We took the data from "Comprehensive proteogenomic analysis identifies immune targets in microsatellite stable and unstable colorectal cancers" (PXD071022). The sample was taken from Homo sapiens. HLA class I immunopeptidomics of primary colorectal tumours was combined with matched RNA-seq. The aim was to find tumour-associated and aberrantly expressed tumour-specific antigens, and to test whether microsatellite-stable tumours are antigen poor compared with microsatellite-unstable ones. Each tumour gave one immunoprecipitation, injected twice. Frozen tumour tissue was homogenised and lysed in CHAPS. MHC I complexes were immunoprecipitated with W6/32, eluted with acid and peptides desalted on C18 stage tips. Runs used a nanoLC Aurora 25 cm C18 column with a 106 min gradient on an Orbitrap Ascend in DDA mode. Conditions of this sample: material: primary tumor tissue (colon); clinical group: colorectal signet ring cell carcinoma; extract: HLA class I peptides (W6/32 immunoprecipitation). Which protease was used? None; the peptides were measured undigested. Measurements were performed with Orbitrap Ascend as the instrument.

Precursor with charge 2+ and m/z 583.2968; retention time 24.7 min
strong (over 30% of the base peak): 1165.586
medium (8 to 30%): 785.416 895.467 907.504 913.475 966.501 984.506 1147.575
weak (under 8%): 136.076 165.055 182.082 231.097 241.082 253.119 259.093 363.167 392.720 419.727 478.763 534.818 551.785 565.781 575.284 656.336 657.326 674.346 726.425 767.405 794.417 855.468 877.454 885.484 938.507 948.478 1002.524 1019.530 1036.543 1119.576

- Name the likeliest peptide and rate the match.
  EELREKQAY
Confidence in the match: almost certain

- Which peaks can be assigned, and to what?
  1165.586 → precursor
913.475 → b7
984.506 → b8
785.416 → b6
966.501 → b8-H2O
895.467 → b7-H2O
907.504 → y7
182.082 → y1
253.119 → y2
767.405 → b6-H2O
136.076 → immonium Y
1036.543 → y8
231.097 → a2
241.082 → b2-H2O
794.417 → y6
363.167 → y3-H2O
885.484 → a7
657.326 → b5
259.093 → b2

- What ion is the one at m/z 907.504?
  The m/z 907.504 peak is y7, meaning the last 7 residues (LREKQAY), charge 1+.

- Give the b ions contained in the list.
  b2, b5, b6, b7 and b8.

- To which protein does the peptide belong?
  Angiomotin-like protein 1 (AMOTL1, Q8IY63), residues 597 to 605.

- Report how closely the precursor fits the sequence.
  The computed m/z is 583.2960; the error is therefore +1.3 ppm.